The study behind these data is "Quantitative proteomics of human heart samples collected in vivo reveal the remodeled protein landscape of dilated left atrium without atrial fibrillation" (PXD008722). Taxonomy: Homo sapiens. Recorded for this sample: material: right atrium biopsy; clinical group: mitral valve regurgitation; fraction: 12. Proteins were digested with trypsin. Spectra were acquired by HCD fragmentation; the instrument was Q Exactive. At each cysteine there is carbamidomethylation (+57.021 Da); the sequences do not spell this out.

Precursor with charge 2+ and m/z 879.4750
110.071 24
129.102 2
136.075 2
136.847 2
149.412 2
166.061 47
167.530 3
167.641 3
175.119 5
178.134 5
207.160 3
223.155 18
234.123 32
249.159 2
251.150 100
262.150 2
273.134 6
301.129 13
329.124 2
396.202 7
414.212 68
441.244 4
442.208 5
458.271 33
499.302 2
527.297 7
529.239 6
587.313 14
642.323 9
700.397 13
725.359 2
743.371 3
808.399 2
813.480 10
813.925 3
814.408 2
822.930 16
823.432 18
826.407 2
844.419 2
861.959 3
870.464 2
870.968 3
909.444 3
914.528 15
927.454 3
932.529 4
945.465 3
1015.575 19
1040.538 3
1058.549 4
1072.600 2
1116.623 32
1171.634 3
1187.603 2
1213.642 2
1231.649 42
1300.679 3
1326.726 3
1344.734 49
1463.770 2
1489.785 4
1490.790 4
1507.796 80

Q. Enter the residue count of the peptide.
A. Residue count: 15.

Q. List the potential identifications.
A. IHYLDTTTLIEPVSR, probability 99%

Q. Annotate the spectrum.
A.
H immonium	110.071
Y immonium	136.075
y1	175.119
a2	223.155
b2	251.150
y2	262.150
HY-CO internal	273.134
HY internal	301.129
b3-H2O	396.202
b3	414.212
y4-NH3	441.244
y4	458.271
a4	499.302
b4	527.297
HYLD internal	529.239
y5	587.313
b5	642.323
y6	700.397
b6-H2O	725.359
b6	743.371
y7	813.480
y14-H2O++	813.925
y14++	822.930
y14++ M+1	823.432
b7-H2O	826.407
b7	844.419
prec-H2O++	870.464
prec-NH3++	870.968
y8	914.528
b8-H2O	927.454
b8	945.465
y9	1015.575
b9-H2O	1040.538
b9	1058.549
y10	1116.623
b10	1171.634
y11-H2O	1213.642
y11	1231.649
b11	1300.679
y12-H2O	1326.726
y12	1344.734
y13-H2O	1489.785
y13-H2O M+1	1490.790
y13	1507.796

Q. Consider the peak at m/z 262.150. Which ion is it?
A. At m/z 262.150 the ion is y2, which denotes the last 2 residues (SR), charge 1+.

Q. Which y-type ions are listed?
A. y1, y2, y4, y5, y6, y7, y8, y9, y10, y11, y12, y13 and y14.

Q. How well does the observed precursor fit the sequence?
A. Calculated m/z: 879.4753; error: -0.3 ppm.